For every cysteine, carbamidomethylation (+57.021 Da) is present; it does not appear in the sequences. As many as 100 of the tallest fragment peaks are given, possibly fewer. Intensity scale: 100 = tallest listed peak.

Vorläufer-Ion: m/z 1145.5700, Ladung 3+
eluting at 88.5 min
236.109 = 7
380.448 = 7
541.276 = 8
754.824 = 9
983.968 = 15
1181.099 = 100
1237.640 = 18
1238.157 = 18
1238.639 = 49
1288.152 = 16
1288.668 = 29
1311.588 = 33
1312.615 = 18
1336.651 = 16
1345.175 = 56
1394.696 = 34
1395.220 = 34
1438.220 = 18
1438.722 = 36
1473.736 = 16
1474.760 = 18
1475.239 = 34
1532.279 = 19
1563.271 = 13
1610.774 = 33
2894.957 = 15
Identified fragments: 1181.099: y22++, 1438.722: y27++, 1395.220: y26++, 1610.774: y31++, 1311.588: y12, 1237.640: y23++, 1288.152: y24++, 1336.651: y25-H2O++, 983.968: y18++
Ranked matches:
#1 TLSADASVN[Deamidated]TLPVVVSREPSVPASCAVSATYER (confidence 70%)
#2 TLSADASVNTLPVVVSREPSVPASCAVSATYER as its M+1 isotope (confidence 15%)
From protein: La-related protein 4B (LARP4B, Q92615)
Protein positions: 566-598
Protein's organism: Homo sapiens

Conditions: The sample was obtained from Homo sapiens. Conditions of this sample: material: cultured cells; fraction: HILIC fraction 14. Proteins were digested with trypsin. Fragmentation type: HCD.